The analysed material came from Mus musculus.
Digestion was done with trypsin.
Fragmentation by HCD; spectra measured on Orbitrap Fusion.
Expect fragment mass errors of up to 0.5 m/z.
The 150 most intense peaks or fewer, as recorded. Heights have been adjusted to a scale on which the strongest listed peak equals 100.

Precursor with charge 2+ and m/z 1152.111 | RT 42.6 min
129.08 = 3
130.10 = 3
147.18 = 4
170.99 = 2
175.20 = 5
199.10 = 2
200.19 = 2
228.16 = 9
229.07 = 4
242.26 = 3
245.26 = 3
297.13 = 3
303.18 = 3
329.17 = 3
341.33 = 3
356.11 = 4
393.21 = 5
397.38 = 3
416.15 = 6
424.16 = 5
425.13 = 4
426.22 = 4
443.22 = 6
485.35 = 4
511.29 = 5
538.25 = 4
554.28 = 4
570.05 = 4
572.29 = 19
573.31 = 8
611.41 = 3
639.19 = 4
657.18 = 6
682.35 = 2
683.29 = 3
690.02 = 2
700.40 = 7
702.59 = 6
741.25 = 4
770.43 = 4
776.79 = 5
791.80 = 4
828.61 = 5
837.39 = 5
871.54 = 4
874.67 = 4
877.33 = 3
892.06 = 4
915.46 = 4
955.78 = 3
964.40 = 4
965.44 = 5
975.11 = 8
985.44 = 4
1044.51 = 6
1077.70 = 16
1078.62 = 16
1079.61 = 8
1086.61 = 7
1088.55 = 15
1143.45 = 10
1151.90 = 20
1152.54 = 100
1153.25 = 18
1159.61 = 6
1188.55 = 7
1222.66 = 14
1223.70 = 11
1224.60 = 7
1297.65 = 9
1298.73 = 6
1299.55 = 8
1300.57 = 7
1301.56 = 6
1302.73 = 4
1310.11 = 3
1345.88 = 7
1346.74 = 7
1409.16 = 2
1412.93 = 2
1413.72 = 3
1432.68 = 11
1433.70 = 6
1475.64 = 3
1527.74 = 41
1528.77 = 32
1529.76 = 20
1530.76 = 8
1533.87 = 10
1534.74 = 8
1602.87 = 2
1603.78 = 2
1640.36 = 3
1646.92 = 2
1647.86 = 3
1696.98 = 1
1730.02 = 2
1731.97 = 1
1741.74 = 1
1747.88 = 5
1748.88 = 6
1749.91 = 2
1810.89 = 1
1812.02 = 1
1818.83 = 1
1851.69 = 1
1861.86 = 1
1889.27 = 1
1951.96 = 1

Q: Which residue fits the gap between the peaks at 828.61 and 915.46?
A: The residue matching the gap of 86.85 is serine (S), residue mass 87.03.

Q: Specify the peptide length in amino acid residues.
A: 22 residues long.

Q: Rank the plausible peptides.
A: {"GGLQSITLTSSVDESQKPNTLK": 0.99}

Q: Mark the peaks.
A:
y5	572.29
y13	1432.68
y14	1533.87
b3	228.16
y14 iso1	1534.74
y5 iso1	573.31
y6	700.40
y10	1159.61
y9	1044.51
y16 iso1	1748.88
y13 iso1	1433.70
b5	443.22
y7	828.61
y16	1747.88
b5-NH3	426.22
b8	770.43
b6-H2O	538.25
y16²⁺	874.67
y5-H2O	554.28
y8	915.46
b9	871.54
y1	147.18
b4	356.11
y2-H2O	242.26
b15	1475.64
y1-NH3	130.10
y15 iso1	1647.86
y1-H2O	129.08
y6-NH3	683.29
y6-H2O	682.35
a3	200.19
y15	1646.92
b16	1603.78
y16-H2O	1730.02
b17	1731.97
b18-H2O	1810.89

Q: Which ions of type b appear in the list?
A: b3, b4, b5, b8, b9, b15, b16 and b17.

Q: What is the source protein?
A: DNA-directed RNA polymerase, mitochondrial (Polrmt, Q8BKF1), residues 1063 to 1084.

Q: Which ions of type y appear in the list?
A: y1, y5, y6, y7, y8, y9, y10, y13, y14, y15 and y16.

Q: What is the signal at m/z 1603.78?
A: The identity of the m/z 1603.78 peak is b16: the first 16 residues (GGLQSITLTSSVDESQ), charge 1+.